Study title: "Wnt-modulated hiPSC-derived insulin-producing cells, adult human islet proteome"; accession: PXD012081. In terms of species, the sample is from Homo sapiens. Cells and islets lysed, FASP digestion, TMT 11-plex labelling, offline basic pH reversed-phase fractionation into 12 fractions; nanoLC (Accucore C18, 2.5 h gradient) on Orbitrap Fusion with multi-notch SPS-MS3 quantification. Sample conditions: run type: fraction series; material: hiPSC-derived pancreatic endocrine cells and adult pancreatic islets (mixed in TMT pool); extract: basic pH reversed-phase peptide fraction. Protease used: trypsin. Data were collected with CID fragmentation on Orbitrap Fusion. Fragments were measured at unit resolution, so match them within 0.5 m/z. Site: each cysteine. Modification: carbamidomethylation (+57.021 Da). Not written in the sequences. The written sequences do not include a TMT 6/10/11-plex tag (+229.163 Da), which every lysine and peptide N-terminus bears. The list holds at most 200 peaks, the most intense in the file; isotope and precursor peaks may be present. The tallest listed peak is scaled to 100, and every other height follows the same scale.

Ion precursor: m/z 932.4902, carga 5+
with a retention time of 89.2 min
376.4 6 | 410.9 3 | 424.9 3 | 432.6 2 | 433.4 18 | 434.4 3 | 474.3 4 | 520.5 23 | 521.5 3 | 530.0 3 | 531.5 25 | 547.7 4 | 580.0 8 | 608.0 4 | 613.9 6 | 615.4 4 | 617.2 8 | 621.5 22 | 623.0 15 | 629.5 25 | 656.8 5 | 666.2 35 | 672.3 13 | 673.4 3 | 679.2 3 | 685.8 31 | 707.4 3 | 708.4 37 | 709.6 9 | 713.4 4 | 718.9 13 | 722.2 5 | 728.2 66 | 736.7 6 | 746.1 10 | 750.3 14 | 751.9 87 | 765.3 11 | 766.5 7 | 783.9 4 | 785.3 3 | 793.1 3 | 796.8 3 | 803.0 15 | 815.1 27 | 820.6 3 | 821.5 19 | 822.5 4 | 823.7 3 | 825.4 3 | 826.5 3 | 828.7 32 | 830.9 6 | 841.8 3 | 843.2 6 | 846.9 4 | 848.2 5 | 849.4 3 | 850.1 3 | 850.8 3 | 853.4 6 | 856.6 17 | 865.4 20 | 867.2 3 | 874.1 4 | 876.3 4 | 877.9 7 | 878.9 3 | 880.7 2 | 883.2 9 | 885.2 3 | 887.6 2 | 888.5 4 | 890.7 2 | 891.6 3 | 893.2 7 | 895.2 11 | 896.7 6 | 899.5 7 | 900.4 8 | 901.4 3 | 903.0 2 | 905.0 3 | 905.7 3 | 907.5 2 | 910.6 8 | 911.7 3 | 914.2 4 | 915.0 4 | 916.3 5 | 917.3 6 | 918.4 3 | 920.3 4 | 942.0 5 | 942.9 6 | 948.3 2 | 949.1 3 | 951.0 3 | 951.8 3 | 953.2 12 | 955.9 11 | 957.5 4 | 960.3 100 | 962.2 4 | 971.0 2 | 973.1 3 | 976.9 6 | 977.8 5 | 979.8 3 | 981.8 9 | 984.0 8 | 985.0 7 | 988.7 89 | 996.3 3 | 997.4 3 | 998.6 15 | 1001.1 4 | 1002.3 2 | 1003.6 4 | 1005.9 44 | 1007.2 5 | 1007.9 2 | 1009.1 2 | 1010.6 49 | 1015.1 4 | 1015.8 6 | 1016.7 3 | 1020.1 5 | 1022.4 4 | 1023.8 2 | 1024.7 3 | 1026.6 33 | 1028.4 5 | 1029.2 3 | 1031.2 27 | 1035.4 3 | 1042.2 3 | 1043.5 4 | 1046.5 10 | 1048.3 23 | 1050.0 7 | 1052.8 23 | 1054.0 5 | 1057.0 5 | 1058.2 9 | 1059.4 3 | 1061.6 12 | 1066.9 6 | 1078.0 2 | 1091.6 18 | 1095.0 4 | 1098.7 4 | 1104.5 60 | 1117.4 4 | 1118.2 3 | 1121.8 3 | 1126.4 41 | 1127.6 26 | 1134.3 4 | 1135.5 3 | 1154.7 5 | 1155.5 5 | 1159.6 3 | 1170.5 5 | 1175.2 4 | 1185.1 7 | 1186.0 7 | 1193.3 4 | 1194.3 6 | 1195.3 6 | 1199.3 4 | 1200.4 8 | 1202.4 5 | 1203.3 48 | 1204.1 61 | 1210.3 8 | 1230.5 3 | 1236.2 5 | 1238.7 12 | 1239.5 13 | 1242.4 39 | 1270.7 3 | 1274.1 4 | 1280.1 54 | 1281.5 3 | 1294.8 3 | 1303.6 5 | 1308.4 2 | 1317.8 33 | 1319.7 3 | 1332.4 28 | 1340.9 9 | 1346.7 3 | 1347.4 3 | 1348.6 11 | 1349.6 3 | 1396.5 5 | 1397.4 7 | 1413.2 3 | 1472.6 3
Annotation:
y2+ +GK 433.4
y3+ +S 520.5
y4+ +T 621.5
y5+ +S 708.4
y6+ +L 821.5
y19++ 1239.5
y21++ +GE 1332.4
b6+ 1061.6
b6++ 531.5
b8++ +PV 629.5
b9++ +L 685.8
b10++ +E 750.3
b11++ +E 815.1
b12++ +T 865.4
b14++ +HE 998.6
b16++ +GE 1091.6
b17+++ +A 751.9
b24+++ 1104.5
b28+++ 1242.4
b29+++ +I 1280.1
b30+++ +L 1317.8
b20+++ or b12-H2O++ 856.6
y15++ or y8-NH3+ 1046.5
b19++ or y18++ 1204.1
y11+ or b21++ 1348.6
y2+ M+1 434.4
y3+ M+1 521.5
y6+ M+1 822.5
ID: KSSSVNPVLEETHEGEAPGCEEQKPTSEILSTSGK
Estimated confidence: 99%
Molecular formula: C187[13C]16H333N47[15N]4O70S; Bonds covered: 16 of 34; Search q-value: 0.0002; Taxon: Homo sapiens